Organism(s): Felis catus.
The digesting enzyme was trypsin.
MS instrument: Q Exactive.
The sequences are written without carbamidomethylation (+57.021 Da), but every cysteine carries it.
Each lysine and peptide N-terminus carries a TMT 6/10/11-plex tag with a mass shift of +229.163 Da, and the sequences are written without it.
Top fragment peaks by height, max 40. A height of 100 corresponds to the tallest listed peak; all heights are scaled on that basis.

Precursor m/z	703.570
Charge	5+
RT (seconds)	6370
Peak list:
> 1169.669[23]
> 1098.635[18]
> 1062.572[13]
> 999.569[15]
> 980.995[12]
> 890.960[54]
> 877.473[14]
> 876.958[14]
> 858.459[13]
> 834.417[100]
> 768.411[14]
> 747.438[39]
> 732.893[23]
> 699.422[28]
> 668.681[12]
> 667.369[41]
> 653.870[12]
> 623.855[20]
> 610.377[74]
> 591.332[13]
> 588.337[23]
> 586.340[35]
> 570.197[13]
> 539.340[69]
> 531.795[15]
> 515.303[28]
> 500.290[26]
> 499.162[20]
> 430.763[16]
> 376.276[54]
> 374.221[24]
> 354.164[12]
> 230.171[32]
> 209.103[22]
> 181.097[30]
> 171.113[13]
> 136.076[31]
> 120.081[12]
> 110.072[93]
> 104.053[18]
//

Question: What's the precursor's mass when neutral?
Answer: 3512.814 Da [(m/z − 1.00728) × 5].

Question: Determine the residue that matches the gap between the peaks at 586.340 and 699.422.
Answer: A residue mass of 113.084, that of leucine or isoleucine (L/I), matches the observed gap of 113.082.

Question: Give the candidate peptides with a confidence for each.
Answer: VADALTQAVAHMDDLPTAMSALSDLHAYK
Estimated probability: 99%

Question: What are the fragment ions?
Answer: 104.053 = imm(M) | 110.072 = imm(H) | 136.076 = imm(Y) | 171.113 = int AV | 209.103 = int AH | 230.171 = intact tag | 374.221 = y4++ | 376.276 = y1+ | 430.763 = y5++ | 499.162 = int HMDD | 515.303 = b3+ | 531.795 = y7++ | 539.340 = y2+ | 586.340 = b4+ | 588.337 = y8++ | 610.377 = y3+ | 623.855 = y9++ | 653.870 = b11++ | 667.369 = y10++ | 699.422 = b5+ | 732.893 = y11++ | 747.438 = y4+ | 768.411 = y12++ | 834.417 = b14++ | 858.459 = y14-H2O++ | 890.960 = b15++ | 980.995 = b17-H2O++ | 999.569 = b8+ | 1062.572 = y7+ | 1098.635 = b9+ | 1169.669 = b10+

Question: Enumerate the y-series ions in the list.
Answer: y1, y2, y3, y4, y5, y7, y8, y9, y10, y11 and y12.

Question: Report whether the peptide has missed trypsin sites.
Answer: There are none.

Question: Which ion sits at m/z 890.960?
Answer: The ion b15++ accounts for m/z 890.960: the first 15 residues (VADALTQAVAHMDDL), charge 2+.

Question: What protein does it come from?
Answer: Hemoglobin subunit alpha (HBA, P07405), residues 62 to 90; the same sequence is also encoded elsewhere (other genes: 2).